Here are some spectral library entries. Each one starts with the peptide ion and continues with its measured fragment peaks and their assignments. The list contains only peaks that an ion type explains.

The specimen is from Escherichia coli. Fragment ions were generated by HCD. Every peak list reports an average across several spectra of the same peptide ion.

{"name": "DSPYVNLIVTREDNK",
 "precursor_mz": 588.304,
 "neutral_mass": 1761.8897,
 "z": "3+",
 "msms": {"129.103": [74, "y1-H2O"],"130.087": [27, "y1-NH3"],"136.076": [79, "imm Y"],"147.113": [42, "y1"],"175.072": [100, "a2"],"203.067": [32, "b2"],"244.131": [38, "y2-NH3"],"261.157": [84, "y2"],"282.110": [26, "b3-H2O"],"327.205": [34, "int(VNL)"],"360.195": [77, "int(PYV)"],"377.183": [28, "int(YVN)"],"474.232": [24, "int(PYVN)"],"520.953": [65, "y13(3+)"],"601.334": [54, "y10(2+)"],"650.865": [98, "y11(2+)"],"732.398": [63, "y12(2+)"],"762.378": [38, "y6"],"780.927": [36, "y13(2+)"],"844.419": [25, "y7-NH3"],"861.446": [96, "y7"],"974.531": [72, "y8"],"1087.613": [24, "y9"],"1201.659": [38, "y10"]}}
Confidence: very high

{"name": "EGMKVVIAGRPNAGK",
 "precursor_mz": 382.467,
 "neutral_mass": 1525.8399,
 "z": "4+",
 "msms": {"129.103": [92, "y1-H2O"],"130.087": [18, "y1-NH3"],"147.114": [20, "y1"],"204.136": [10, "y2"],"260.146": [7, "int(MK)"],"285.168": [7, "int(AGR)"],"341.685": [7, "y7-NH3(2+)"],"350.201": [18, "y7(2+)"],"385.720": [100, "y8(2+)"],"416.240": [27, "int(GMKV)"],"428.201": [12, "b4-H2O"],"442.262": [37, "y9(2+)"],"486.271": [9, "y5"],"527.268": [61, "b5-H2O"],"545.280": [6, "b5"],"626.337": [26, "b6-H2O"],"644.345": [7, "b6"],"770.434": [26, "y8"]}}
Confidence: very high